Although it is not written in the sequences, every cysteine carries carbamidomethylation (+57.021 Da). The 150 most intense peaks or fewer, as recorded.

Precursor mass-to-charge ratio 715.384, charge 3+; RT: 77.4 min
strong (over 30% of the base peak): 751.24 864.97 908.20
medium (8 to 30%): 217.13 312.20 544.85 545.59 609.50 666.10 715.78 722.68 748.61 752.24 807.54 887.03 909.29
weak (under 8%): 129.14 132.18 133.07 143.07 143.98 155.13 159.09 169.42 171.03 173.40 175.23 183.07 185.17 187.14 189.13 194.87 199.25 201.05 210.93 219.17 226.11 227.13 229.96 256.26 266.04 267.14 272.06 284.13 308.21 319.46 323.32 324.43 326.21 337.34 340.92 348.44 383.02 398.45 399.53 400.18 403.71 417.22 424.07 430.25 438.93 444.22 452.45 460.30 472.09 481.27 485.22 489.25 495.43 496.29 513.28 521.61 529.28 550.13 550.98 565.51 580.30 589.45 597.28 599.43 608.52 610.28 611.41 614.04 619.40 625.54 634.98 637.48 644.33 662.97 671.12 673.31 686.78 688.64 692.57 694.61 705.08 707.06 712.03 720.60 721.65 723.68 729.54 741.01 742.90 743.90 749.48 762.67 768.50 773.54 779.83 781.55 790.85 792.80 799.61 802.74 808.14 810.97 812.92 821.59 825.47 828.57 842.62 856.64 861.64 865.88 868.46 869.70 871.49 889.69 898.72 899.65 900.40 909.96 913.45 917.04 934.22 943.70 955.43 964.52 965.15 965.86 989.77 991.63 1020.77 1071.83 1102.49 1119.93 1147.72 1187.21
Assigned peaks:
991.63 y8
544.85 y9^2
609.50 y10^2
666.10 y11^2
722.68 y12^2
751.24 y13^2
807.54 y14^2
864.97 y15^2
908.20 y16^2
217.13 b2
417.22 b4
644.33 b6
189.13 a2
312.20 b3-18 or y5^2
Likeliest peptide: DTLSNLGLIEPDRPAITYR
Conf.: very high
Modified residues: none
Share of listed intensity explained: 38%
Bonds covered: 10 of 18
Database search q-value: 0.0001
Observed mass: 2143.130 Da
Residues whose order the peaks leave open: D1-T2, D12-R19

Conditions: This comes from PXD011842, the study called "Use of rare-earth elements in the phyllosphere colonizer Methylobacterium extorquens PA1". This sample is of Methylorubrum extorquens PA1 origin. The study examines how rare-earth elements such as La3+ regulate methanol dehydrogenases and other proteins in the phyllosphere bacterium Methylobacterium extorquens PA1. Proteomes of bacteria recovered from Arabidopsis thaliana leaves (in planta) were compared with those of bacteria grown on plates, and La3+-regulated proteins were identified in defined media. Sample conditions: strain: PA1; material: bacterial cells. Proteins were subjected to digestion with trypsin. Run on Orbitrap Fusion, fragmented with HCD. Low-resolution MS/MS; allow 0.5 m/z on fragment masses.